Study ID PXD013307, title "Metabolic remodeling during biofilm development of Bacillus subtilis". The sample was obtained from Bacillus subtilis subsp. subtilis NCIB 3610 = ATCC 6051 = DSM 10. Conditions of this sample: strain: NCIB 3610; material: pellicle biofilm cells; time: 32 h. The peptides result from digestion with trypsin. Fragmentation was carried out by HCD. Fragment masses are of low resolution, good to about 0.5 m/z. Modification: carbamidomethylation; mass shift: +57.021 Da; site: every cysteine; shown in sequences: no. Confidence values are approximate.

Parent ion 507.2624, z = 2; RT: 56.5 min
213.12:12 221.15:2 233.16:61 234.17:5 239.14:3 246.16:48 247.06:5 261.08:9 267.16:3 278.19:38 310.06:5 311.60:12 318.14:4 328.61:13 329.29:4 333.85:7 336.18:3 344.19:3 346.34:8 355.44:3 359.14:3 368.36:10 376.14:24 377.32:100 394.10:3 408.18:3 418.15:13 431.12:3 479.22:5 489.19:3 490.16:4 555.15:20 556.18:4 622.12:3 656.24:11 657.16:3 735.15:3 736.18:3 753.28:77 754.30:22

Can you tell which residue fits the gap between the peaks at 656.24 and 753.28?
The gap comes to 97.04. The residue that fits is proline (P), residue mass 97.05.

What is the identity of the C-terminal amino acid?
Arginine [R].

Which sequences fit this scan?
FIPTHGDAR
Confidence: 0.99

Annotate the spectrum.
mz,ion
246.16,y2
418.15,y4
555.15,y5
278.19,y5(2+)
656.24,y6
328.61,y6(2+)
753.28,y7
377.32,y7(2+)
261.08,b2
344.19,y3-NH3
368.36,y7-H2O(2+)
233.16,a2
556.18,y5 isotope
657.16,y6 isotope
754.30,y7 isotope

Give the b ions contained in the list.
b2.

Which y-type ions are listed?
y2, y4, y5, y6 and y7.